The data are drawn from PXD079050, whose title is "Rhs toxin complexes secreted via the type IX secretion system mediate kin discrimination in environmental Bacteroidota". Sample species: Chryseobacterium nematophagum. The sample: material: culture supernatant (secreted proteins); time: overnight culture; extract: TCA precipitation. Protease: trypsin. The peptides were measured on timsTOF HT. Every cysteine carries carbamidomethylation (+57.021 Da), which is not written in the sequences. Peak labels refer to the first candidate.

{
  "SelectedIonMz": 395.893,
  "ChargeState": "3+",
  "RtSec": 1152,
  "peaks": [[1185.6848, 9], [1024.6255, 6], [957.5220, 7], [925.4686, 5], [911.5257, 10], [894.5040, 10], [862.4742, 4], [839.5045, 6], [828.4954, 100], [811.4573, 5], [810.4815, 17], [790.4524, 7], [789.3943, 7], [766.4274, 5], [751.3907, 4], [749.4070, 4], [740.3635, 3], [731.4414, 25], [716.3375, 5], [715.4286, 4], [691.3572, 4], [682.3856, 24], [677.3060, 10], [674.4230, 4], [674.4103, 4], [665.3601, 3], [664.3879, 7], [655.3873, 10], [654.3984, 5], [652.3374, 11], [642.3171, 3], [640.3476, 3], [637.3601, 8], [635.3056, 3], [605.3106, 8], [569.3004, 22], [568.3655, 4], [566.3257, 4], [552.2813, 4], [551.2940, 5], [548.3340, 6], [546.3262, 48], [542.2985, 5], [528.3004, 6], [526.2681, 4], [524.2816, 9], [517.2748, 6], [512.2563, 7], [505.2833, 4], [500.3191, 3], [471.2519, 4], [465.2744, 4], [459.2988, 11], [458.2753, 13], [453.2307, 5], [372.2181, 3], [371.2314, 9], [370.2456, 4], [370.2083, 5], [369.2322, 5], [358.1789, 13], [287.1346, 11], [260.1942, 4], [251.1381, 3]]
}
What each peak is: 260.1942 = y2; 459.2988 = y4; 546.3262 = y5; 674.4230 = y6; 731.4414 = y7; 828.4954 = y8; 358.1789 = b3; 512.2563 = b5; 640.3476 = b6; 370.2456 = y3-H2O; 371.2314 = y3-NH3; 810.4815 = y8-H2O; 811.4573 = y8-NH3; 957.5220 = y9-H2O; 862.4742 = b9-CH4SO; 287.1346 = SAQ internal; 370.2083 = PGKS internal
Candidate: PIM(ox)PGKSAQIK
How sure: 0.99
Modified residues: oxidation on M3
Molecular formula: C52H92N14O15S
Explained intensity: 48%
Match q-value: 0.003
Cleavage: one end was not made by the enzyme